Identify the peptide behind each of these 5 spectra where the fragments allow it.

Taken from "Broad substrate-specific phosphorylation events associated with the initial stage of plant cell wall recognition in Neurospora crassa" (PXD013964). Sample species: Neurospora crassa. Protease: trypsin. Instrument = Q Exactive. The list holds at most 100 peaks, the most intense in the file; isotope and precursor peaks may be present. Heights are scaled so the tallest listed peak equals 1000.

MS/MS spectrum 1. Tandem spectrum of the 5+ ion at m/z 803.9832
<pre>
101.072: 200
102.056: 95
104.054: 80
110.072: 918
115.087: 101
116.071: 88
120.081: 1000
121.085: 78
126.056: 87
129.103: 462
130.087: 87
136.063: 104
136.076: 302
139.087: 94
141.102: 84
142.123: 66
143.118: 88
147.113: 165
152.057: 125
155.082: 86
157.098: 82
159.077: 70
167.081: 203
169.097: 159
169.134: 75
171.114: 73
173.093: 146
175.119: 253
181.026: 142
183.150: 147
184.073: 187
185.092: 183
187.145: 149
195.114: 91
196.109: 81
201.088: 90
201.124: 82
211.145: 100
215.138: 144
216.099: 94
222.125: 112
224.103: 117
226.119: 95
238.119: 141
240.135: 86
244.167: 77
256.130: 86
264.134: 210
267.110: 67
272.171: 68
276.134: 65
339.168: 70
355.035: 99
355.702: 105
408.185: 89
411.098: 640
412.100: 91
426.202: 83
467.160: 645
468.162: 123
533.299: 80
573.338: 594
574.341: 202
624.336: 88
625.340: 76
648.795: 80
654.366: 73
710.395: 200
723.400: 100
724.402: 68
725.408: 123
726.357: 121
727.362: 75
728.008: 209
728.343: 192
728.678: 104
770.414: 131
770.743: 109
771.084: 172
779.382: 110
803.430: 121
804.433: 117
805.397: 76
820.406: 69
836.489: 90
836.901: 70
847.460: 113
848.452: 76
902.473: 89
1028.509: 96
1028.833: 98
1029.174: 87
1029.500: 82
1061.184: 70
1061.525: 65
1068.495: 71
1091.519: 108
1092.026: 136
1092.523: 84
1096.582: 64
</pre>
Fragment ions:
175.119: y1 +R
573.338: y5
710.395: y6 +H
355.702: y6^2+
847.460: y7 +H
779.382: y13^2+
836.901: y14^2+ +D
1091.519: y19^2+
728.008: y19^3+
1028.509: y28^3+
215.138: b2 +IT
187.145: a2
238.119: int. PSA-18
256.130: int. PSA
110.072: immonium H
136.076: immonium Y
574.341: y5 M+1
728.343: y19^3+ M+1
728.678: y19^3+ M+2
1092.026: y19^2+ M+1
1092.523: y19^2+ M+2
Match: ITPSATS(ph)PPPPLAIHTGDPSSTHDGNVNYYHHPLSTR at M+1
Assignment confidence: tentative, 55%
Close rivals: ITPS(ph)ATSPPPPLAIHTGDPSSTHDGNVNYYHHPLSTR at M+1 - doubtful, 10%; ITPSAT(ph)SPPPPLAIHTGDPSSTHDGNVNYYHHPLSTR at M+1 - doubtful, 10%

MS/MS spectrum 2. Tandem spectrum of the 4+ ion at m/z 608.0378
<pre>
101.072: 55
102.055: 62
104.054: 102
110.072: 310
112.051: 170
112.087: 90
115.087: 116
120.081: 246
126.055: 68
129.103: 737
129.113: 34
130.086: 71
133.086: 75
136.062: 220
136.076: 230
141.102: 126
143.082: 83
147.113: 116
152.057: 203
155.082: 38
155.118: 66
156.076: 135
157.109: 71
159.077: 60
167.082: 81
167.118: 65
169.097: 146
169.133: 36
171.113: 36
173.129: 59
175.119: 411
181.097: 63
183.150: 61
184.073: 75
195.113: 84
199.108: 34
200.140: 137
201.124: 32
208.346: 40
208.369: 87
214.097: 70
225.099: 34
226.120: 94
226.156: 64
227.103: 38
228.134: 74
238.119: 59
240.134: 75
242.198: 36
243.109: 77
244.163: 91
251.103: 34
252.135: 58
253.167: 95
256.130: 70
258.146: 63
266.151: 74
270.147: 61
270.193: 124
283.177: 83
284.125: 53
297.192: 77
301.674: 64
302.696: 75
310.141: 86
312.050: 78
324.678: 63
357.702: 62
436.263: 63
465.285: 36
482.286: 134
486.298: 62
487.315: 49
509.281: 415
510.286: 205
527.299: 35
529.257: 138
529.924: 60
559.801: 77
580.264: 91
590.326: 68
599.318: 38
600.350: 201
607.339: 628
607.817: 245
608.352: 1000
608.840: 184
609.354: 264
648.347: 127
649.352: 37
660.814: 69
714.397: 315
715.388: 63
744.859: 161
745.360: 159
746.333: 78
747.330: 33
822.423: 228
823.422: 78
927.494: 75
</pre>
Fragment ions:
175.119: y1 +R
487.315: y4 +GVR
244.163: y4^2+
301.674: y5^2+ +D
660.814: y13^2+
744.859: y15^2+ +PA
529.257: y16^3+ +P
270.193: b2 +RI
746.333: b6
157.109: y1-18
253.167: b2-17
436.263: b4-98
648.347: b6-98
324.678: b6-98^2+
129.113: a1
242.198: a2
102.055: immonium E
112.087: immonium R-17
649.352: b6-98 M+1
745.360: y15^2+ M+1
747.330: b6 M+1
Match: RIPS(ph)PDPPPATASAGESDDGVRR at M+1
Assignment confidence: fairly confident, 90%
Close rivals: none close
Share of listed intensity explained: 17%
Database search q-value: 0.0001
Taxon: Neurospora crassa

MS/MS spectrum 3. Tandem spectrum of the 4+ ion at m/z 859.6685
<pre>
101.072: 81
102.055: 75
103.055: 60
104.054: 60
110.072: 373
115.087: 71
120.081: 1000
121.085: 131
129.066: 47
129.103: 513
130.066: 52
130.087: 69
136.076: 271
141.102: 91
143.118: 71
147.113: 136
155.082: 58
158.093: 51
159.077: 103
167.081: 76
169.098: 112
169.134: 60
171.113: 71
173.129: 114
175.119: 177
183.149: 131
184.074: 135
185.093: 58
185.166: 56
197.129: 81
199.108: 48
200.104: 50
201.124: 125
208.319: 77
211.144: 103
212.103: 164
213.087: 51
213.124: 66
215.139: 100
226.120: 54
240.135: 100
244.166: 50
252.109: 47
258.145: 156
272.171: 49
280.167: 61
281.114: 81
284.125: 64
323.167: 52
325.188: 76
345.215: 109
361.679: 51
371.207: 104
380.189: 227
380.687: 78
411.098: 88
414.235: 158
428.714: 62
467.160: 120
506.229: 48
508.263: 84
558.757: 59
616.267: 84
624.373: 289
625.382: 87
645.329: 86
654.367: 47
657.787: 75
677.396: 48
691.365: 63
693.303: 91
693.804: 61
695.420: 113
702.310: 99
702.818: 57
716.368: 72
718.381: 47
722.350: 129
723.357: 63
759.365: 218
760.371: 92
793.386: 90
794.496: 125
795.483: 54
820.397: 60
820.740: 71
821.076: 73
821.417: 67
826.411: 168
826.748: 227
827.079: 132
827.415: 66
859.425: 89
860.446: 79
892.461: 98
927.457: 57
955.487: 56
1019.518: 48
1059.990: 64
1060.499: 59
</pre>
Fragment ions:
147.113: y1 +K
345.215: y3 +PT
722.350: y6 +PLS(ph)
361.679: y6^2+
793.386: y7 +A
892.461: y8 +V
371.207: b3 +VRD
508.263: b4 +H
645.329: b5 +H
323.167: b5^2+
759.365: b6 +N
380.189: b6^2+
428.714: b7^2+ +P
558.757: b9^2+ +ME
616.267: b10^2+ +D
702.310: b12^2+ +TA
1059.990: b18^2+
129.103: y1-18
130.087: y1-17
414.235: y4-98
624.373: y6-98
695.420: y7-98
120.081: b2-17^2+
657.787: b11-18^2+
693.303: b12-18^2+
141.102: int. AP-28
143.118: int. VA-28
169.098: int. AP
171.113: int. VA
183.149: int. PI-28
185.093: int. DP-28
199.108: int. PT
211.144: int. PI
212.103: int. NP
213.087: int. DP
252.109: int. HN
325.188: int. PNL
506.229: int. KFDD
716.368: int. PIKFDD
102.055: immonium E
104.054: immonium M
110.072: immonium H
380.687: b6^2+ M+1
625.382: y6-98 M+1
693.804: b12-18^2+ M+1
702.818: b12^2+ M+1
723.357: y6 M+1
760.371: b6 M+1
1060.499: b18^2+ M+1
Match: VRDHHNPMEDTAPIKFDDPNLVVAPLS(ph)PTK at M+2
Assignment confidence: leaning, 75%
Close rivals: VRDHHNPMEDTAPIKFDDPN(deam)LVVAPLS(ph)PTK at M+1 - doubtful, 20%
Taxon: Neurospora crassa

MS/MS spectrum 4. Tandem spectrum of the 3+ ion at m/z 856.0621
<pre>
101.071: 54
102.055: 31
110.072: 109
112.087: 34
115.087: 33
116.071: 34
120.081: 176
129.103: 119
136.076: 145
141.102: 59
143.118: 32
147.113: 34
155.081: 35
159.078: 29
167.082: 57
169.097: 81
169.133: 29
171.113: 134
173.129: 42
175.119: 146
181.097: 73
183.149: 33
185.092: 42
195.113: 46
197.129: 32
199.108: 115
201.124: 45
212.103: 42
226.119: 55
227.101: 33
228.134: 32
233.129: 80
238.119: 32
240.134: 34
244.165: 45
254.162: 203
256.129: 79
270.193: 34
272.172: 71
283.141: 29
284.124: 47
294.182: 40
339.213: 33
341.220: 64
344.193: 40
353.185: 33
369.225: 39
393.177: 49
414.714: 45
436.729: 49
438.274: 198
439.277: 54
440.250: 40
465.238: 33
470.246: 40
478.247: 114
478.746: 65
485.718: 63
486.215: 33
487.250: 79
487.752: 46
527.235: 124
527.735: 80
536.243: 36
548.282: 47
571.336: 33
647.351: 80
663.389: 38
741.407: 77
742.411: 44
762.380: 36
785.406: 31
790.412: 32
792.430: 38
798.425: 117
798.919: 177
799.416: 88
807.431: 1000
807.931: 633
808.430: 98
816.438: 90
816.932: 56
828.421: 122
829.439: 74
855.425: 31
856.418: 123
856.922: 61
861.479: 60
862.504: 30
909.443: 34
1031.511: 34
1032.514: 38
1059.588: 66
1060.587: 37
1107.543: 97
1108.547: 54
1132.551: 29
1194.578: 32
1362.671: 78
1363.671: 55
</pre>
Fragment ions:
175.119: y1 +R
548.282: y6
647.351: y7 +V
762.380: y8 +D
909.443: y9 +F
1107.543: y11 +PT
1194.578: y12 +S
1362.671: y14 +PA
254.162: b2 +RP
393.177: b6^2+
485.718: b8^2+ +AN
536.243: b9^2+ +T
344.193: b6-98^2+
436.729: b8-98^2+
487.250: b9-98^2+
527.235: b9-18^2+
238.119: int. PAS-18
256.129: int. PAS
353.185: int. PASP
110.072: immonium H
112.087: immonium R-17
120.081: immonium F
486.215: b8^2+ M+1
487.752: b9-98^2+ M+1
527.735: b9-18^2+ M+1
1108.547: y11 M+1
1363.671: y14 M+1
Match: RPS(ph)LNHANTMPASPTFDVAASGSR at M+2
Assignment confidence: confident, 98%
Close rivals: none close
Share of listed intensity explained: 25%
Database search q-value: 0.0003
Taxon: Neurospora crassa

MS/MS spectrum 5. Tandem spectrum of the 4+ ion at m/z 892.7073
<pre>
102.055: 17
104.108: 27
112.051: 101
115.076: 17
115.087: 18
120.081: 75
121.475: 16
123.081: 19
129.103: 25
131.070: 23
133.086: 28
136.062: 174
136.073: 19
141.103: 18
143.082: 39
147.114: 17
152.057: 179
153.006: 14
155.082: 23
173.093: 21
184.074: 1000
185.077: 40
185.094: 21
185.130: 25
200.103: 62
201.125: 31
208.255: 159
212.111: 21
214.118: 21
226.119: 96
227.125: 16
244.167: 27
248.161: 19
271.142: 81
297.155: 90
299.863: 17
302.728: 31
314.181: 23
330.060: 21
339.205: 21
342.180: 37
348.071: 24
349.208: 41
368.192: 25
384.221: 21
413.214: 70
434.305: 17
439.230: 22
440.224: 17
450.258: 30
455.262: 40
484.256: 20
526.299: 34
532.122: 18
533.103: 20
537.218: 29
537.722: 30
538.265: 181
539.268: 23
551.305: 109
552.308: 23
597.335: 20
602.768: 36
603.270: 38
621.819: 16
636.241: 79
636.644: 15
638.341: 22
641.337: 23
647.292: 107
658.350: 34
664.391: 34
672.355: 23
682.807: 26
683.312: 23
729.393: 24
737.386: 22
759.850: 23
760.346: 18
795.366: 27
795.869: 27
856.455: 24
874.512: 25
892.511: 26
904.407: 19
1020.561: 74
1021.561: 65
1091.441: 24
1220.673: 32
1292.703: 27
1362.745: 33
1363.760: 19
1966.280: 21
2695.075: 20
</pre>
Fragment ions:
147.114: y1 +K
248.161: y2 +T
349.208: y3 +T
450.258: y4 +T
551.305: y5 +T
664.391: y6 +L
1020.561: y9 +NEL
1220.673: y11 +TV
1362.745: y13 +AA
636.241: b7
129.103: y1-18
538.265: b7-98
1091.441: b12-18
102.055: immonium E
539.268: b7-98 M+1
552.308: y5 M+1
1021.561: y9 M+1
1363.760: y13 M+1
Match: SAGGS(ph)PVPTSTSIAAATAAAGAAALAAATVNELLTTTTK at M+2
Assignment confidence: leaning, 75%
Close rivals: S(ph)AGGSPVPTSTSIAAATAAAGAAALAAATVNELLTTTTK at M+2 - doubtful, 10%
Taxon: Neurospora crassa